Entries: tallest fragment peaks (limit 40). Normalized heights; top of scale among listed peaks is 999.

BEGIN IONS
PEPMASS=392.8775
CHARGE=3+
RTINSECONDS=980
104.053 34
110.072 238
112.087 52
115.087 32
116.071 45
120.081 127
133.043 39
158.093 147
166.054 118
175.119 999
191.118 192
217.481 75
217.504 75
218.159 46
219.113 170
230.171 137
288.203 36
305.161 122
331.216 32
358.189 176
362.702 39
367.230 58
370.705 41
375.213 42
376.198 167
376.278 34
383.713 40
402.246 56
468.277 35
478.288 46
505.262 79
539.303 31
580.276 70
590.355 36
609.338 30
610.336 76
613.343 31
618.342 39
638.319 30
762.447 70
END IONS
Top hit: [TMT6plex]-TFC[Carbamidomethyl]HNLR (confidence 99%)
Monoisotopic mass: 1175.6073 Da
Explained intensity: 50%
Bonds covered: 6 of 6
Protein: RCG56048 (Brpf1, A6IBQ0)
Protein positions: 9-15
Organism: Rattus norvegicus
Observed mass: 1175.611 Da
Fragment assignments: immonium H at 110.072, immonium R-NH3 at 112.087, immonium F at 120.081, immonium C(cam) at 133.043, y1-NH3 at 158.093, y1 at 175.119, cleaved tag at 230.171, y2 at 288.203, b1 at 331.216, y3 at 402.246, b2 at 478.288, y4 at 539.303, b3 at 638.319

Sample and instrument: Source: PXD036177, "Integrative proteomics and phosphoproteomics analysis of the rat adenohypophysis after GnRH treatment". The sample was obtained from Rattus norvegicus. Sample conditions: material: adenohypophysis; multiplexed conditions: negative control and GnRH (gonadorelin) treated. Peptides were produced with trypsin as the protease. MS instrument: Q Exactive HF | fragmentation: HCD.